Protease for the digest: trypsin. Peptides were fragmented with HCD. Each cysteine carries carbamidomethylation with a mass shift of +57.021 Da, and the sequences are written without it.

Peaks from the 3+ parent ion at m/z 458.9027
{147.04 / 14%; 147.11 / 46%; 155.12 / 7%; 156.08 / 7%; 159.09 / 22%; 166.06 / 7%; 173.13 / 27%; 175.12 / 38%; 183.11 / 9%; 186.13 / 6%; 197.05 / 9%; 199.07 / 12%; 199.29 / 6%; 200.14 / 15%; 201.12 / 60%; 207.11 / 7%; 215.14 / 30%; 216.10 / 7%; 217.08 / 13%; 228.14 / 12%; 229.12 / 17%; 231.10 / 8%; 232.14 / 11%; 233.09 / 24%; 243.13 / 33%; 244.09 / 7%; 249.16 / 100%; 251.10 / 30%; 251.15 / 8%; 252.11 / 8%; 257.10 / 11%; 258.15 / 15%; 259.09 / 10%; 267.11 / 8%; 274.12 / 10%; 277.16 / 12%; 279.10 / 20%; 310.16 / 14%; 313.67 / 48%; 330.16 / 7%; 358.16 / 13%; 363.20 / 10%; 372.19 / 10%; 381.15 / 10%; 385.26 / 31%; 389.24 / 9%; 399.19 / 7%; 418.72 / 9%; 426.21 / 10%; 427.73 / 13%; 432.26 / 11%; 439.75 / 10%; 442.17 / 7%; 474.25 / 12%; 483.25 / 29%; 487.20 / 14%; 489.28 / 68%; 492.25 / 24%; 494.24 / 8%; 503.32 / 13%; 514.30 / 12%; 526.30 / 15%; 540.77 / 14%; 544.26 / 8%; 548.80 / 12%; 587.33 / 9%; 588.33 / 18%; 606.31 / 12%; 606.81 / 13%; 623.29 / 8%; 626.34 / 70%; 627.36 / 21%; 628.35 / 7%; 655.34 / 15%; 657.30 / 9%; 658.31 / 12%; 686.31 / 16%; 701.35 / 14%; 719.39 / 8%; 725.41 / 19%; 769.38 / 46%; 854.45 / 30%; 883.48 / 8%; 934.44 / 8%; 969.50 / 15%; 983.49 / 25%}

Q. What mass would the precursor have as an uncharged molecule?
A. The calculation (m/z − 1.00728) × 3 returns 1373.686 Da.

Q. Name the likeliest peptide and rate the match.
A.
1) YIESINEHLEK: 0.99

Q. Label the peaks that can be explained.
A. 147.11 [y1]; 389.24 [y3]; 526.30 [y4]; 655.34 [y5]; 769.38 [y6]; 969.50 [y8]; 277.16 [b2]; 606.31 [b5]; 258.15 [y2-H2O]; 540.77 [y9-H2O++]; 249.16 [a2]

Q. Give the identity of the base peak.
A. The peak at m/z 249.16 comes from a2, that is, the first 2 residues (YI), charge 1+, minus CO.